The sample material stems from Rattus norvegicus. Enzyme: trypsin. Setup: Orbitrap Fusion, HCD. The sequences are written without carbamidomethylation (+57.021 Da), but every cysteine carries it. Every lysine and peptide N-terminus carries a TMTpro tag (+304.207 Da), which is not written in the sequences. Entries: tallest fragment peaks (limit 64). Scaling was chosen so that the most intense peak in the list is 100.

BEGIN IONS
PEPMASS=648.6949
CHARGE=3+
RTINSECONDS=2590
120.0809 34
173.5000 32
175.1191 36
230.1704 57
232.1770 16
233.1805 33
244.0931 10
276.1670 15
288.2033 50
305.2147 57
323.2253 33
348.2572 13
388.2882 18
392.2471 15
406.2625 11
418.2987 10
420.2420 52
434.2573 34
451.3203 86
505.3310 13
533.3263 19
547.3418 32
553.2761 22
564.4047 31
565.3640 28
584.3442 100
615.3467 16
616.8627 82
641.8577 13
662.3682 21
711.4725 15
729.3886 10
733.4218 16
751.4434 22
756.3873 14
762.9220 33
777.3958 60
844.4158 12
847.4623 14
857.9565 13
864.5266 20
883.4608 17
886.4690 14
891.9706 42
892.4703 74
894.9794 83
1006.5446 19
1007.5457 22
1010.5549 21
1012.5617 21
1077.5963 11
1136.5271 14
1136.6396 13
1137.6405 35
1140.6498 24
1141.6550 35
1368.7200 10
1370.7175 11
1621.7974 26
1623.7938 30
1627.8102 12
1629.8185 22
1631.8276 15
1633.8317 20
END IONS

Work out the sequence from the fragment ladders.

The precursor's neutral mass is 1943.063 Da, given m/z 648.6949 and charge 3+.

For the y series, read from the C-terminus and start from water plus a proton (19.018):
y1 451.3203: +432.3025 = K(+304.21)
y2 564.4047: +113.0844 = L/I
y3 711.4725: +147.0678 = F
Gap from the last y ion to MH+: 1232.60 = residues not identified by this step

b series, reading in from the N-terminus, initial value a proton (1.007):
b1 420.2420: +419.2347 = D with the terminal +304.21
b2 533.3263: +113.0843 = L/I
b3 662.3682: +129.0419 = E
b4 777.3958: +115.0276 = D

Across the two ladders, b 777.3958 to the complement of y 711.4725: 456.21 = residues not identified by this step

Reading, N- to C-terminus: DLED[gap 456.21]FLK (unresolved stretches are given as masses). L stands for leucine or isoleucine, which have the same mass.

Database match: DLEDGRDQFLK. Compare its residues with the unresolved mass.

456.21 = GRDQ (calculated 456.208)
Calculated mass 1943.061 Da; observed 1943.063 Da.

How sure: very strong, 99%
Fragment annotation:
584.3442 → y7^2
451.3203 → y1
777.3958 → b4
305.2147 → cleaved tag
420.2420 → b1
120.0809 → immonium F
762.9220 → y10^2
564.4047 → y2
553.2761 → b7^2
662.3682 → b3
533.3263 → b2
711.4725 → y3
392.2471 → a1
505.3310 → a2
641.8577 → y8^2